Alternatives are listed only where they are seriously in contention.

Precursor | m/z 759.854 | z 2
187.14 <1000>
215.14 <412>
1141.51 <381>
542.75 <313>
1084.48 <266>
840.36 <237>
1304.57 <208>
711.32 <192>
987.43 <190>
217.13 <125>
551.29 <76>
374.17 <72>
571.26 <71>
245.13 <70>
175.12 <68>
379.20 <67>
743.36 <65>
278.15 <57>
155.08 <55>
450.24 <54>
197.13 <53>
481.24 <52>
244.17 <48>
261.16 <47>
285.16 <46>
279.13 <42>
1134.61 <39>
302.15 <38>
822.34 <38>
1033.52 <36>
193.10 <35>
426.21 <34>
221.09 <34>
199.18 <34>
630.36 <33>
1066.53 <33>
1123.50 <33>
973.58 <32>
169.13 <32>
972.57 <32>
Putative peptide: TLYGPFEC(cam)TATMK (near certain)
Backbone bonds with an ion: 10 of 12
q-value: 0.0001
Order taken from the database: T1-L2, M12-K13
Peak labels:
m/z 155.08: internal GP
m/z 187.14: a2
m/z 193.10: internal YG-CO
m/z 197.13: b2-H2O
m/z 215.14: b2
m/z 217.13: internal PF-CO
m/z 221.09: internal YG
m/z 245.13: internal PF
m/z 278.15: y2
m/z 302.15: internal GPF
m/z 374.17: internal PFE
m/z 379.20: y3
m/z 450.24: y4
m/z 542.75: y9(2+)
m/z 551.29: y5
m/z 571.26: y10(2+)
m/z 711.32: y6
m/z 822.34: y7-H2O
m/z 840.36: y7
m/z 987.43: y8
m/z 1084.48: y9
m/z 1123.50: y10-H2O
m/z 1141.51: y10
m/z 1304.57: y11

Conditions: The sample was sourced from Bombyx mori. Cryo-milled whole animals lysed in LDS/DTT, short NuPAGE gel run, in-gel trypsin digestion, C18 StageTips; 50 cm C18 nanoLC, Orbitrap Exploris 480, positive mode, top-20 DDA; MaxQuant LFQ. Protein cleavage by trypsin. The instrument in this experiment was Orbitrap Exploris 480; ions were fragmented by HCD.